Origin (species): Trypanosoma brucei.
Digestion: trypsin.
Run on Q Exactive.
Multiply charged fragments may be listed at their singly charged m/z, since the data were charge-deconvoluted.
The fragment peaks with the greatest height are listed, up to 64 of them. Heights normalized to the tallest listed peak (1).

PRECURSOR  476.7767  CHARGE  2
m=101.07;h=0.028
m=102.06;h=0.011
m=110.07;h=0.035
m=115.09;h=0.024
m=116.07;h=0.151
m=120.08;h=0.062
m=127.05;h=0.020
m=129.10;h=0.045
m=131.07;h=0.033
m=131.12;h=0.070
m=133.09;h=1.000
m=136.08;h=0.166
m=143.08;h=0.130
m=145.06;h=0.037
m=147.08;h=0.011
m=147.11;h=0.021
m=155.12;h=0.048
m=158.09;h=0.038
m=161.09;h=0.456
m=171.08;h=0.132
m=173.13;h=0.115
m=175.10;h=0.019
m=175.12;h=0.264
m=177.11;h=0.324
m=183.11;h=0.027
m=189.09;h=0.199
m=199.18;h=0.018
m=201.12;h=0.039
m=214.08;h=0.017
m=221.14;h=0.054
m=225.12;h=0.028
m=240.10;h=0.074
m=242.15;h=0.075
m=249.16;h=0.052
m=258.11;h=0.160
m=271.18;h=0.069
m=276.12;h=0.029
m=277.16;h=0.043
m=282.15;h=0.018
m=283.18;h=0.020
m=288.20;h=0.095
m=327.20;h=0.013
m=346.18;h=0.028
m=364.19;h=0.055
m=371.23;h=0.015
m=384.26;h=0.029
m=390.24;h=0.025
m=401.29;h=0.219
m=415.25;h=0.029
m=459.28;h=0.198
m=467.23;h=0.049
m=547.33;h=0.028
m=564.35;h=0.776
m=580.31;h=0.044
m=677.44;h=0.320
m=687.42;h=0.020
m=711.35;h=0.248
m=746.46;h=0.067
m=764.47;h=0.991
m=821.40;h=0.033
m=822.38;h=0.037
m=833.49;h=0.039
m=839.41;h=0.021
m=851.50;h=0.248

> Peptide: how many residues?
Number of residues: 8.

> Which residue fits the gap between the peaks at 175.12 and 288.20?
Spacing 113.08 -> leucine or isoleucine (L/I), residue mass 113.08.

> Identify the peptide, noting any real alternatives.
1) TSSLYLLR, 0.99

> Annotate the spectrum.
| m/z | ion |
|---|---|
| 764.47 | y6 |
| 564.35 | y4 |
| 161.09 | a2 |
| 677.44 | y5 |
| 175.12 | y1 |
| 851.50 | y7 |
| 401.29 | y3 |
| 189.09 | b2 |
| 136.08 | Y immonium |
| 258.11 | b3-H2O |
| 171.08 | b2-H2O |
| 173.13 | internal SL-CO |
| 288.20 | y2 |
| 271.18 | y2-NH3 |
| 746.46 | y6-H2O |
| 364.19 | internal SLY |
| 249.16 | internal LY-CO |
| 277.16 | internal LY |
| 201.12 | internal SL |
| 833.49 | y7-H2O |
| 158.09 | y1-NH3 |
| 384.26 | y3-NH3 |
| 276.12 | b3 |
| 547.33 | y4-NH3 |
| 346.18 | internal SLY-H2O |
| 183.11 | internal SL-H2O |
| 390.24 | internal LYL |